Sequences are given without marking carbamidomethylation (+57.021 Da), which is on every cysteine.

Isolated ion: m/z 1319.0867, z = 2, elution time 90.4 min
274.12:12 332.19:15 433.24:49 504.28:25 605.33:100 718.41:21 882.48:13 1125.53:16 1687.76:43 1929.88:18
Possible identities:
1) WSYDGVEINDM[Oxidation]SVEDYITATANK [highly likely, 90%]
Modifications: oxidation on M11
Molecular formula: C114H169N27O43S
Precursor mass error: +0.0 ppm
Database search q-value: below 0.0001
Residues whose order the peaks leave open: W1-S2, Y3-V6, E7-I8, N9-Y16, A21-K23
Annotated peaks: 274.12 (b2), 332.19 (y3), 433.24 (y4), 504.28 (y5), 605.33 (y6), 718.41 (y7), 1687.76 (y15), 1929.88 (y17)

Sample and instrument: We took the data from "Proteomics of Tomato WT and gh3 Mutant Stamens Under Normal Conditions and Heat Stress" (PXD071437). Sample origin: Solanum lycopersicum. Recorded for this sample: strain: Micro-Tom; material: stamens from 10 mm floral buds. Protease used: trypsin. The peptides were measured on Q Exactive.